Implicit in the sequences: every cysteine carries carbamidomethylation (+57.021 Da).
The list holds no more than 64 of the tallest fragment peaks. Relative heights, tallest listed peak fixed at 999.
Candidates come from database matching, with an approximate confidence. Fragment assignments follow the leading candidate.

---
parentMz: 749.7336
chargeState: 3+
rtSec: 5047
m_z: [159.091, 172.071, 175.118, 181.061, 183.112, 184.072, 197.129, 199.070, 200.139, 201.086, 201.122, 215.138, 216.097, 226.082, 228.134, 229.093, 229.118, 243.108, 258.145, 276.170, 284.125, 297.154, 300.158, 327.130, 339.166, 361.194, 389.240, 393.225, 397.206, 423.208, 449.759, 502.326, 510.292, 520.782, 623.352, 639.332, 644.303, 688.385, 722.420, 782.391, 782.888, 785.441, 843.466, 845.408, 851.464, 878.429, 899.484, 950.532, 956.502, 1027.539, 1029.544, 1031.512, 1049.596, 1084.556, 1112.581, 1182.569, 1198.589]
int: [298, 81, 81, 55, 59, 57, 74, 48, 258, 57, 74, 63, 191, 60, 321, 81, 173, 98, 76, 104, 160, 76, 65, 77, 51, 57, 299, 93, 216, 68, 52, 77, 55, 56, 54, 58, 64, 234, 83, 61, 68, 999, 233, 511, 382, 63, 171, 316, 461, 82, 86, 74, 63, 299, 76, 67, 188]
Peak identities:
389.240,y3 +IEK
502.326,y4 +I
688.385,y6 +GE
785.441,y7 +P
393.225,y7^2
899.484,y8 +N
956.502,y9 +G
1027.539,y10 +A
1084.556,y11 +G
1198.589,y12 +N
276.170,b2 +FK
623.352,b5 +IYA
722.420,b6 +V
851.464,b7 +E
950.532,b8 +V
1049.596,b9 +V
258.145,y2-H2O
172.071,int(NG)
201.122,int(VE-CO)
229.118,int(VE)
243.108,int(NGA)
284.125,int(PGE)
397.206,int(PGEI)
510.292,int(PGEII)
639.332,int(PGEIIE)
What it could be: {"FKIYAVEVVNGAGNPGEIIEK": 0.90}
Formula: C103H163N25O31; Calculated monoisotopic mass: 2246.1947 Da; Precursor mass error: -7.0 ppm; Explained intensity: 58%; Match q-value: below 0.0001; Protein: Methionyl-tRNA formyltransferase (fmt, Q8DVK4); Protein positions: 243-263; Organism: Streptococcus mutans; Residues the ladder does not order: F1-K2, I3-A5, G16-E17, I19-K21

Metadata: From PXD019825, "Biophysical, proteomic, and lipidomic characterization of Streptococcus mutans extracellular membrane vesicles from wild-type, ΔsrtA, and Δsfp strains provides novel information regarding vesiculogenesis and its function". Organism(s): Streptococcus mutans serotype C. Conditions of this sample: material: cytoplasmic membrane; medium: Terleckyj defined medium; genotype: srtA deletion. Enzyme: trypsin. These spectra were measured on Q Exactive HF.